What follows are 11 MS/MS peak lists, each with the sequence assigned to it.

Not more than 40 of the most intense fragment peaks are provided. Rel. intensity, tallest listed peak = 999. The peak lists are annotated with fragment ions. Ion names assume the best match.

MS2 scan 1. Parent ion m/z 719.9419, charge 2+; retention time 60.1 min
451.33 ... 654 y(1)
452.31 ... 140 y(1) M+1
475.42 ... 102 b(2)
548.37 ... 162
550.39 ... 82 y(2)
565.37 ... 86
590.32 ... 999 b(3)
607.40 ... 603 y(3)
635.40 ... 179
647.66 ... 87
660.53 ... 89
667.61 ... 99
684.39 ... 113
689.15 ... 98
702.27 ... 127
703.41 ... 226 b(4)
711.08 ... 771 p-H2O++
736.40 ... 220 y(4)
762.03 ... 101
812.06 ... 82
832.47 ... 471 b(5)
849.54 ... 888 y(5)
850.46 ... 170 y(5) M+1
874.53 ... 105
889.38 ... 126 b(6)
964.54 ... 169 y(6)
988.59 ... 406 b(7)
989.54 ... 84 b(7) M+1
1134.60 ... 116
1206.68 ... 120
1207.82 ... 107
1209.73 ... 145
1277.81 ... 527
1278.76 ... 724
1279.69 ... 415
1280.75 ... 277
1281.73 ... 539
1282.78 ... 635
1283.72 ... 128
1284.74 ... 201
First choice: (tmtpro)-GLDIEGVK(tmtpro) (near certain, 99%)
Theoretical neutral mass: 1437.8688 Da | Error: +0.3 ppm | Bond coverage: 6 of 7 | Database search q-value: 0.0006

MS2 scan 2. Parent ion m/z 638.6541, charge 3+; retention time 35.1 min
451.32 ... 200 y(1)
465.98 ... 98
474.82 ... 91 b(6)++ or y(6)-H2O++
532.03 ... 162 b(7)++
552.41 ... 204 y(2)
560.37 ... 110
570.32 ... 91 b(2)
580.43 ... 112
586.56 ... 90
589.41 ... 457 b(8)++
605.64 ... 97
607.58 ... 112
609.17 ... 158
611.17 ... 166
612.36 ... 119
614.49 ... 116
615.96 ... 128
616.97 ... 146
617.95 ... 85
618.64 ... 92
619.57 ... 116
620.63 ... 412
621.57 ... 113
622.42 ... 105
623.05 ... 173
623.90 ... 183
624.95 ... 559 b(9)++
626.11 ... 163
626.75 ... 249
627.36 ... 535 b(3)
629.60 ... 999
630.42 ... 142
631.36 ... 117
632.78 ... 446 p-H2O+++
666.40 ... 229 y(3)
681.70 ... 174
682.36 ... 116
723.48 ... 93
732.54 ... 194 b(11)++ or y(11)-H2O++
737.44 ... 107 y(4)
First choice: (tmtpro)-QHGC(mmts)TANDANTK(tmtpro) (near certain, 99%)
Theoretical neutral mass: 1912.9381 Da | Error: +1.3 ppm | Bond coverage: 7 of 11 | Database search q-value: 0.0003

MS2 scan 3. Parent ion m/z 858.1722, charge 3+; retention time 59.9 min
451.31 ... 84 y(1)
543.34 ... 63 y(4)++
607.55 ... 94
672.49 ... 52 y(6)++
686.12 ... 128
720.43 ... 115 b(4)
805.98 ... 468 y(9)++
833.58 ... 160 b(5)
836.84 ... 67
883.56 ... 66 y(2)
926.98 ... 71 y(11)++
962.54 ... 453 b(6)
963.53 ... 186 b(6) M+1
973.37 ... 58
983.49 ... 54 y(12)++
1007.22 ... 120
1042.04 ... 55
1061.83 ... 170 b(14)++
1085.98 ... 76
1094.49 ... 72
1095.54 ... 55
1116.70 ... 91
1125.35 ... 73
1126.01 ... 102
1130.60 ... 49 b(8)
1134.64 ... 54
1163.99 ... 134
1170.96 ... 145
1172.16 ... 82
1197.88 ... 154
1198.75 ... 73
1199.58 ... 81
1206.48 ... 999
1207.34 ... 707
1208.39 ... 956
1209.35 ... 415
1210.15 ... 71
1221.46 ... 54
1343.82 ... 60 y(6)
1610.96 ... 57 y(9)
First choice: (tmtpro)-SSQLLEPAVEETTK(tmtpro)K(tmtpro) (near certain, 99%)
Theoretical neutral mass: 2571.4941 Da | Error: +0.3 ppm | Bond coverage: 9 of 14 | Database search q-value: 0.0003

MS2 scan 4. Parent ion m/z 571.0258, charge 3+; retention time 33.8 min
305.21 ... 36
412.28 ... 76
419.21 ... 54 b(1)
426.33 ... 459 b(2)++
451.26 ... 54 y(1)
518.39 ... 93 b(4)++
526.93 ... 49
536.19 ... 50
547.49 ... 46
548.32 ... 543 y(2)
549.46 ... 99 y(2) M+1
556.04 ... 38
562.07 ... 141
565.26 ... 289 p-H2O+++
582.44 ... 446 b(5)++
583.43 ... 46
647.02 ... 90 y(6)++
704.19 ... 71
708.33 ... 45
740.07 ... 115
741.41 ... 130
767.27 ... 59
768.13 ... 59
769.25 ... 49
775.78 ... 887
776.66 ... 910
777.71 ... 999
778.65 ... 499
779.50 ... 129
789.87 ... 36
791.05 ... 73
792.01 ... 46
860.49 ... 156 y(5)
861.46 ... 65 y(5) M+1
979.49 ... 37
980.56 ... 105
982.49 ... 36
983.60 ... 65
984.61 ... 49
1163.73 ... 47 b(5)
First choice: (tmtpro)-NK(tmtpro)PSQPK(tmtpro) (very likely, 95%)
Theoretical neutral mass: 1710.0610 Da | Error: -3.2 ppm | Bond coverage: 5 of 6 | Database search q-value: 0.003

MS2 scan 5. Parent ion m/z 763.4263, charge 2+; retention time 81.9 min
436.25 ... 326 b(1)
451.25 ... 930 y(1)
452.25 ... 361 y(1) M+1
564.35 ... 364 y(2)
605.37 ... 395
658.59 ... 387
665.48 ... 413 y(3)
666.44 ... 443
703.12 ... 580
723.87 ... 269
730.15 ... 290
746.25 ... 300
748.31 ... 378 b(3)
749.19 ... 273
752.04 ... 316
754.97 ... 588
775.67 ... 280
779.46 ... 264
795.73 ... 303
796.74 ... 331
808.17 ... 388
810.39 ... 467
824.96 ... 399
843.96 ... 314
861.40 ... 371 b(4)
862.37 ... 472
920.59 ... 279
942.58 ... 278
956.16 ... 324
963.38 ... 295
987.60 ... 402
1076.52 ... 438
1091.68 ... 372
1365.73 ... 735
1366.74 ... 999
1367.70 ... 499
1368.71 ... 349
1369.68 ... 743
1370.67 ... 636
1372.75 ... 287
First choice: (tmtpro)-MC(mmts)YLTIK(tmtpro) (very likely, 95%)
Theoretical neutral mass: 1524.8363 Da | Error: +1.1 ppm | Bond coverage: 5 of 6 | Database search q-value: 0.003

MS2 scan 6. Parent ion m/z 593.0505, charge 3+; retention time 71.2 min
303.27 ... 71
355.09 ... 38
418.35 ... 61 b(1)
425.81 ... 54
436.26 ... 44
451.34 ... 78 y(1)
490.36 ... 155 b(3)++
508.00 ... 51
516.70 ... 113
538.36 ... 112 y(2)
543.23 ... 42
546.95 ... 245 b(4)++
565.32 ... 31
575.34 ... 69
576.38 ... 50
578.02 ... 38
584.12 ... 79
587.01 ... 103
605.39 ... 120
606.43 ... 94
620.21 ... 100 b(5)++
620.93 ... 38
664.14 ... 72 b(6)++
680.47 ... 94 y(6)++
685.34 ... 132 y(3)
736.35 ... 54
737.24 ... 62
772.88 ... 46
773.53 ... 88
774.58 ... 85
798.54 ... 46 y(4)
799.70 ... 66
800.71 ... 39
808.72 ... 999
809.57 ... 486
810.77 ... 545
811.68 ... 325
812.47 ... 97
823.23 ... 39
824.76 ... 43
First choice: (tmtpro)-IK(tmtpro)ELFSK(tmtpro) (near certain, 99%)
Theoretical neutral mass: 1776.1331 Da | Error: -1.9 ppm | Bond coverage: 5 of 6 | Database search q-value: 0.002

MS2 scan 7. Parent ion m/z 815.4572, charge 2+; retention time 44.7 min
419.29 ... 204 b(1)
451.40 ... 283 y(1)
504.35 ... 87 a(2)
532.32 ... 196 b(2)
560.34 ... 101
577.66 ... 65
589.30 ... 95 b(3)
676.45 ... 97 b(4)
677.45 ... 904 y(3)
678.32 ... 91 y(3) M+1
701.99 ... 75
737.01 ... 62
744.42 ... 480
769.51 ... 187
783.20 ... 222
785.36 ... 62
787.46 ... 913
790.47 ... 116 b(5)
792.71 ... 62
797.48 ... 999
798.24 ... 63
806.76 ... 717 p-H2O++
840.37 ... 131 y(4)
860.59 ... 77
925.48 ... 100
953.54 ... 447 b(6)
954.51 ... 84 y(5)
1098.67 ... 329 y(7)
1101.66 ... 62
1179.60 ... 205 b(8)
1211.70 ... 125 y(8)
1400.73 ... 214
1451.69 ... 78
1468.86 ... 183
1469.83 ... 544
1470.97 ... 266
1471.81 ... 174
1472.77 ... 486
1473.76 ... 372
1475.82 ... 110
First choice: (tmtpro)-NIGSNYPEK(tmtpro) (near certain, 99%)
Theoretical neutral mass: 1628.9019 Da | Error: -1.3 ppm | Bond coverage: 7 of 8 | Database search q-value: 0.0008

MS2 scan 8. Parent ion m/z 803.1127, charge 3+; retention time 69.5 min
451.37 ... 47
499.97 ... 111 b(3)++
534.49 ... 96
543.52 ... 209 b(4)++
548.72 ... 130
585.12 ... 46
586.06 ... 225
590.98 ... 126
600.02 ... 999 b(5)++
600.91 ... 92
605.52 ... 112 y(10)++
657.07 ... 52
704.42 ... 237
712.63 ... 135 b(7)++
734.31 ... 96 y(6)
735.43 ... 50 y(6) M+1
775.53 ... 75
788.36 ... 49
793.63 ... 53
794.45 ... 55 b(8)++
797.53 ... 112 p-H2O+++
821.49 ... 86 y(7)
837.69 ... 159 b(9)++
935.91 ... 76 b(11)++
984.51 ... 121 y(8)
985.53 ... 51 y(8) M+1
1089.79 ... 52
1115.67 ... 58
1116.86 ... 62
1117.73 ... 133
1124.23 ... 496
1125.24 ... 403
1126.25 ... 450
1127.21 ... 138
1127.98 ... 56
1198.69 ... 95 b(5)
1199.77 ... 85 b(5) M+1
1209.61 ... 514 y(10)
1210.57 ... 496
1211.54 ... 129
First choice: (tmtpro)-K(tmtpro)FNSLPQYSPVTFDR (near certain, 99%)
Theoretical neutral mass: 2406.3193 Da | Error: -1.2 ppm | Bond coverage: 7 of 14 | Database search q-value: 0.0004

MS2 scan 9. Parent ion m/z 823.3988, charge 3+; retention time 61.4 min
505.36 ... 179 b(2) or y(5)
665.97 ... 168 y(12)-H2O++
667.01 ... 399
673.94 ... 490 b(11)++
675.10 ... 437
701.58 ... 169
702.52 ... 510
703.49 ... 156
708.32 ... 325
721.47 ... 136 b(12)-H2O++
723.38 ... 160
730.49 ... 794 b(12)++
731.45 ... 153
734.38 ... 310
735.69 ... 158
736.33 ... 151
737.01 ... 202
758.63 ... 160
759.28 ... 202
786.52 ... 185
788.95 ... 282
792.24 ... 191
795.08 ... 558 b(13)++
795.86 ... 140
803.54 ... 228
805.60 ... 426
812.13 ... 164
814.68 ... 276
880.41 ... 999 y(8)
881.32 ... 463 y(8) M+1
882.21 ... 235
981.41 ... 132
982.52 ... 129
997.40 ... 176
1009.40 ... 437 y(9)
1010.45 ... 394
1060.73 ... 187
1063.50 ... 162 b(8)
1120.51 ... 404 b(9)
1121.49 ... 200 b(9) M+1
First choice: (tmtpro)-SLAADDEGGPELEPDYGTATR (very likely, 90%)
Theoretical neutral mass: 2467.1675 Da | Error: +2.8 ppm | Bond coverage: 5 of 20 | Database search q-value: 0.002

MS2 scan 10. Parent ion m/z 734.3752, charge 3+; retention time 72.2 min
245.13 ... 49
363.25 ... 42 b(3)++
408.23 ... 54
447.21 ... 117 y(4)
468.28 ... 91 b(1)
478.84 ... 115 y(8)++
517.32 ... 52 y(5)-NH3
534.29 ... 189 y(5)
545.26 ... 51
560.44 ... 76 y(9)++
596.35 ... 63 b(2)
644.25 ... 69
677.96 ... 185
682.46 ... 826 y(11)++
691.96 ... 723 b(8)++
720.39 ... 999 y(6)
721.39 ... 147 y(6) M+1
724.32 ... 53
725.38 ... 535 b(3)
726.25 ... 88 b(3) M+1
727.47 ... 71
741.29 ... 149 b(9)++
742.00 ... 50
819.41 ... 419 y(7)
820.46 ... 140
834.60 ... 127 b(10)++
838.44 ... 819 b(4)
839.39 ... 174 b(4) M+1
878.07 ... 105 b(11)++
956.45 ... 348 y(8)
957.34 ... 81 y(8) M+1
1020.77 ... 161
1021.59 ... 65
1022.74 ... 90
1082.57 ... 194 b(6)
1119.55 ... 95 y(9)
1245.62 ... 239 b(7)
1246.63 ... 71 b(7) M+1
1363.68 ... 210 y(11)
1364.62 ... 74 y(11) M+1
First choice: (tmtpro)-YQEIPFYHVWSGSQR (near certain, 99%)
Theoretical neutral mass: 2200.1026 Da | Error: +0.5 ppm | Bond coverage: 10 of 14 | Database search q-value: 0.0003

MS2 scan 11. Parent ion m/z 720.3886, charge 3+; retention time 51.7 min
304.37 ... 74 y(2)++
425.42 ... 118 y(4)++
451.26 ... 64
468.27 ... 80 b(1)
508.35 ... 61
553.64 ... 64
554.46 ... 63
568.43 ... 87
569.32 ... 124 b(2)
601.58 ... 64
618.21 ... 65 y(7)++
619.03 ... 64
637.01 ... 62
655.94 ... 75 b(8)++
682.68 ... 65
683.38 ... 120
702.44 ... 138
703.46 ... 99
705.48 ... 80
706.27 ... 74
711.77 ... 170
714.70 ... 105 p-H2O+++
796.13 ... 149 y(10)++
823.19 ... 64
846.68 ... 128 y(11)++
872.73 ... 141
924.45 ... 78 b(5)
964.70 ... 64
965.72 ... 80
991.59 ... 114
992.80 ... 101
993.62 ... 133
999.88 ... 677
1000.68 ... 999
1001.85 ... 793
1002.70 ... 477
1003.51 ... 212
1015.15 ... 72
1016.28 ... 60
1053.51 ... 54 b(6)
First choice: (tmtpro)-YTPEEEQELEK(tmtpro)R (very likely, 90%)
Theoretical neutral mass: 2158.1403 Da | Error: +1.7 ppm | Bond coverage: 6 of 11 | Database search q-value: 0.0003

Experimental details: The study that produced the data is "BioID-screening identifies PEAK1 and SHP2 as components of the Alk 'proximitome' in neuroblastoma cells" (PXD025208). Source species: Homo sapiens. Recorded for this sample: strain: neuroblastoma cell line expressing inducible ALK-BirA*; material: cells; extract: streptavidin pull-down of biotinylated proteins. The proteins had been digested by trypsin. Peptides were fragmented with CID and the spectra were recorded on Orbitrap Fusion Lumos. The fragment scans are low resolution (about ±0.5 m/z).